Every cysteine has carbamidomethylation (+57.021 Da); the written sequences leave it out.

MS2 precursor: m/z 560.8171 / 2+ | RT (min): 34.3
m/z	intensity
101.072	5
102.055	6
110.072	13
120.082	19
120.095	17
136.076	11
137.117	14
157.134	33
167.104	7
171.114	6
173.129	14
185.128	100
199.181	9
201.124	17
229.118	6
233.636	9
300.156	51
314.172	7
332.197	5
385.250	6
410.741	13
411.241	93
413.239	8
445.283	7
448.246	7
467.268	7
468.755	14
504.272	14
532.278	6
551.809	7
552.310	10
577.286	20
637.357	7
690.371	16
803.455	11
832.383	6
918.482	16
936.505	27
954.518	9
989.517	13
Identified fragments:
504.272  y8(2+)
185.128  b2
300.156  b3
413.239  b4
411.241  b7(2+)
936.505  b8
468.755  b8(2+)
637.357  b6-H2O
157.134  a2
551.809  parent-H2O(2+)
201.124  int(DL-CO)
229.118  int(DL)
102.055  imm(E)
Likeliest peptide: LADLIER[+10.0083]DR[+10.0083]
Confidence: 98%
Chemical formula: C34[13C]12H81N7[15N]8O16
Monoisotopic mass: 1119.6151 Da
Precursor mass error: +4.0 ppm
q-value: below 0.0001
Precursor neutral mass: 1119.620 Da
Residues the ladder does not order: I5-R7

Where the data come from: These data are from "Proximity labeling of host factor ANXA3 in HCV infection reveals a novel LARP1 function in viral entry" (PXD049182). Experimental condition: organism: Homo sapiens; hepatitis C virus; strain: Huh7.5; material: cell lysate streptavidin pull-down; extract: biotinylated proteins, streptavidin enrichment, in-gel trypsin digest. Protease for the digest: trypsin. These are HCD spectra acquired on Q Exactive.